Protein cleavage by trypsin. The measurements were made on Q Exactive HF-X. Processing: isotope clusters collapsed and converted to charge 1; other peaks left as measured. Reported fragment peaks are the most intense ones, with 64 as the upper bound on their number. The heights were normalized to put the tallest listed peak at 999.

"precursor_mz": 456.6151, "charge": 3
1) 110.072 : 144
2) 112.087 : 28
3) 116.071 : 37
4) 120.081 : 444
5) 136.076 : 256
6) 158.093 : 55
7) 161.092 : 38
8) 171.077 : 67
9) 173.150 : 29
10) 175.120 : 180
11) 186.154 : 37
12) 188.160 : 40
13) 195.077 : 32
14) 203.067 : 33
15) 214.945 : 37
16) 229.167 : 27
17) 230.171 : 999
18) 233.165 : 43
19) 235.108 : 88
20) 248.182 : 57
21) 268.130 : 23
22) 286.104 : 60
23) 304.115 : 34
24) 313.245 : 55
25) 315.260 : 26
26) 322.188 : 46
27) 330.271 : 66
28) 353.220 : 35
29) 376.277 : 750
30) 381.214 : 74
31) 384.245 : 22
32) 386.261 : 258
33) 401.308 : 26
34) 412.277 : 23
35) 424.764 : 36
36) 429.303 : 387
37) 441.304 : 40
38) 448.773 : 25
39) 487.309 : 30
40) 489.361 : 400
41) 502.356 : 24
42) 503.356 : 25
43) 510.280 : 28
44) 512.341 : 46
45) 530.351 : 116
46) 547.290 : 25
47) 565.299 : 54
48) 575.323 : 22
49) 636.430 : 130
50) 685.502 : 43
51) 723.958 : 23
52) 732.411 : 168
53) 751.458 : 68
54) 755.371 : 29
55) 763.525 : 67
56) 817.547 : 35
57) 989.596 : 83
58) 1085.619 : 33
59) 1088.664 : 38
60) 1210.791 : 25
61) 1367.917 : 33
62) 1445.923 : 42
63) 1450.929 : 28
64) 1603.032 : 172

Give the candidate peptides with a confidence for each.
AK(tmt)TSDFLK(tmt) (confidence 0.99)

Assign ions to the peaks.
m/z 120.081: immonium F
m/z 203.067: int. SD
m/z 230.171: tag ion
m/z 286.104: int. TSD-H2O
m/z 304.115: int. TSD
m/z 376.277: y1
m/z 401.308: a2
m/z 412.277: b2-NH3
m/z 429.303: b2
m/z 489.361: y2
m/z 502.356: a3
m/z 512.341: b3-H2O
m/z 530.351: b3
m/z 636.430: y3
m/z 732.411: b5
m/z 751.458: y4

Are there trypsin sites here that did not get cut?
1, on the C-terminal side of K2.

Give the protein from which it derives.
Actin-related protein 2/3 complex subunit 2 (ARPC2, O15144), residues 268 to 275.